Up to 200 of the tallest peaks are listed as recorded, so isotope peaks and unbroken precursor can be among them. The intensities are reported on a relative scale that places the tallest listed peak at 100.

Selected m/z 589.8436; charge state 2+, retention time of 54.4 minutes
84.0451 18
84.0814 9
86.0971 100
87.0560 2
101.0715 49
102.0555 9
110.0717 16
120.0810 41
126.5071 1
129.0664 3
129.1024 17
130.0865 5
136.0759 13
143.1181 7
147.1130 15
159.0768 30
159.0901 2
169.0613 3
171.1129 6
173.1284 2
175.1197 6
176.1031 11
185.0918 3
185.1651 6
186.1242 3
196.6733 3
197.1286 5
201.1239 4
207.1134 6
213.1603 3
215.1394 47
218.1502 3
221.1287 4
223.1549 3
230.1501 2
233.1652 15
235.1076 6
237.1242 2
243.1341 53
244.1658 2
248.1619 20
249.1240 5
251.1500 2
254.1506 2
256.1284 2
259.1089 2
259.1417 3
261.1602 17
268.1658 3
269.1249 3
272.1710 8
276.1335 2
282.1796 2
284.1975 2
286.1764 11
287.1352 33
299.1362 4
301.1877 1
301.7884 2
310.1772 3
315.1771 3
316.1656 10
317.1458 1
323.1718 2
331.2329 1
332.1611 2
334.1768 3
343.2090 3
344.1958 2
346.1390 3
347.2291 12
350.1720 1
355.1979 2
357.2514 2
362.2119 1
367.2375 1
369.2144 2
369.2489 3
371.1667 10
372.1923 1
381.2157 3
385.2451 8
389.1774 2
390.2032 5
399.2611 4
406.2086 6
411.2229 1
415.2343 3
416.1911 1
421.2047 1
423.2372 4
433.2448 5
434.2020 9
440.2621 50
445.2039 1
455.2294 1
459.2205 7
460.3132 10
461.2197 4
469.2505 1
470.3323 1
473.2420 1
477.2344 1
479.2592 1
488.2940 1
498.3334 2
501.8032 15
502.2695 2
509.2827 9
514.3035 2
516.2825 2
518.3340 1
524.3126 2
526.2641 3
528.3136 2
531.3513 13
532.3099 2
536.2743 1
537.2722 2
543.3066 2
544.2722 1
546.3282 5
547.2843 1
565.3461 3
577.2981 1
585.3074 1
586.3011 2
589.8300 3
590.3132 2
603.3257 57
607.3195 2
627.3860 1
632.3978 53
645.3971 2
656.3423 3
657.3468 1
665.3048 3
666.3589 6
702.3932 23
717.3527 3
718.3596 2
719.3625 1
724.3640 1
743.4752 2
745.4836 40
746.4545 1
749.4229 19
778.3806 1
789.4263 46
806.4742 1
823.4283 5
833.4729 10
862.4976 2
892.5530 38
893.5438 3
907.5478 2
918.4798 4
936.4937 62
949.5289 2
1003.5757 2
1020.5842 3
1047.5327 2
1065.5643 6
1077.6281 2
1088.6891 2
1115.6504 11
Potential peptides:
* TGQFITALVTK, 0.99
Modified residues: none
Molecular formula: C54H91N13O16
Precursor error: +1.7 ppm
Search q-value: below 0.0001
Source protein: PRO45 (pro45, A0A8S8ZNA2)
Position in protein: 428-438
Protein's organism: Sordaria macrospora
Order not fixed by the main ion series: none
Assignments: Q-NH3 immonium at 84.0451, K-NH3 immonium at 84.0814, L/I immonium at 86.0971, Q immonium at 101.0715, F immonium at 120.0810, y1-H2O at 129.1024, y1-NH3 at 130.0865, y1 at 147.1130, b2 at 159.0768, y2-H2O at 230.1501, y2 at 248.1619, a3 at 259.1417, ITA-H2O internal at 268.1658, b3-H2O at 269.1249, ALV internal at 284.1975, ITA internal at 286.1764, b3 at 287.1352, y3 at 347.2291, TALV internal at 385.2451, ITAL internal at 399.2611, a4 at 406.2086, b4-H2O at 416.1911, FITA internal at 433.2448, b4 at 434.2020, y4 at 460.3132, y9-H2O(2+) at 501.8032, y5 at 531.3513, b5 at 547.2843, y6 at 632.3978, y7 at 745.4836, y8 at 892.5530, y9-NH3 at 1003.5757, y10 at 1077.6281
Likely also present: LEFSVYPAPR (2+), giving y1 at 175.1197, b2 at 243.1341, y2 at 272.1710, y3 at 343.2090, b3 at 390.2032, y4 at 440.2621, b4 at 477.2344, y5 at 603.3257, y6 at 702.3932, y7 at 789.4263, y8 at 936.4937

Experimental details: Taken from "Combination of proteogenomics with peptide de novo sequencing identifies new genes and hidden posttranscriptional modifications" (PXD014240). The biological source of the sample is Sordaria macrospora. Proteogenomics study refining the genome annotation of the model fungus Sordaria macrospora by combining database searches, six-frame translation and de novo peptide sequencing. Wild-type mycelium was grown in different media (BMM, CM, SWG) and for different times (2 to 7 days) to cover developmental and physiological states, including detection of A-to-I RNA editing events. For digestion, trypsin was used.